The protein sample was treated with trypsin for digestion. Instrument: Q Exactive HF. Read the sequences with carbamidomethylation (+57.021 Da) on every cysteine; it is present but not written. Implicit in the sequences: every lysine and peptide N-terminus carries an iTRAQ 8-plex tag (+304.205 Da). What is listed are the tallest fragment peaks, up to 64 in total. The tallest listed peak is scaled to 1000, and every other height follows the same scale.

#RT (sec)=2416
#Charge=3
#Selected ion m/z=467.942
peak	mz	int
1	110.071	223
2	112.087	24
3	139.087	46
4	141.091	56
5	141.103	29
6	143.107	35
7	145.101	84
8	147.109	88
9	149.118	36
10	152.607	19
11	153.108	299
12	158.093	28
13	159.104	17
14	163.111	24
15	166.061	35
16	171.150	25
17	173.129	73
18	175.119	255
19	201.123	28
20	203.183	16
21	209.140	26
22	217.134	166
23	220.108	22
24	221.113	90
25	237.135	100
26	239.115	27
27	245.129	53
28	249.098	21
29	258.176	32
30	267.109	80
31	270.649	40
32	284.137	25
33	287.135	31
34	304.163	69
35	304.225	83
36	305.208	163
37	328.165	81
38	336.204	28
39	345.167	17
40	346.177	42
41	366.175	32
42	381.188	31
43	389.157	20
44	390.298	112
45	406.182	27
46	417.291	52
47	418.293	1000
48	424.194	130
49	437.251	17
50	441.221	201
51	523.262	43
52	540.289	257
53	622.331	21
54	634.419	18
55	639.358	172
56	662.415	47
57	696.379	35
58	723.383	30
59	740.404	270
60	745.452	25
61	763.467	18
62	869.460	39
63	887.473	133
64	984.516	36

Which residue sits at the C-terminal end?
R = arginine.

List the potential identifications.
LPFTVVHER, 99%

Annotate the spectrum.
imm. H at 110.071 | imm. R-NH3 at 112.087 | y1-NH3 at 158.093 | internal-TV-CO at 173.129 | y1 at 175.119 | internal-TV at 201.123 | internal-VH-CO at 209.140 | internal-PF-CO at 217.134 | y3(2+) at 221.113 | internal-VH at 237.135 | internal-HE-CO at 239.115 | internal-PF at 245.129 | internal-HE-H2O at 249.098 | internal-HE at 267.109 | y4(2+) at 270.649 | y2-NH3 at 287.135 | y2 at 304.163 | internal-PFT-H2O at 328.165 | internal-VVH at 336.204 | internal-PFT at 346.177 | internal-VHE at 366.175 | a1 at 390.298 | b1 at 418.293 | y3-NH3 at 424.194 | internal-TVVH at 437.251 | y3 at 441.221 | y4-NH3 at 523.262 | y4 at 540.289 | y5-NH3 at 622.331 | a3 at 634.419 | y5 at 639.358 | b3 at 662.415 | y6-NH3 at 723.383 | y6 at 740.404 | b4-H2O at 745.452 | b4 at 763.467 | y7-H2O at 869.460 | y7 at 887.473 | y8 at 984.516

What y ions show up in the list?
y1, y2, y3, y4, y5, y6, y7 and y8.

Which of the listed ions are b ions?
b1, b3 and b4.

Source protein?
GPI transamidase component PIG-S (A0A8C2S3T7), residues 82 to 90 (not unique: other genes encoding it, 1).

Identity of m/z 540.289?
The peak at m/z 540.289 is assigned to y4, which represents the last 4 residues (VHER), charge 1+.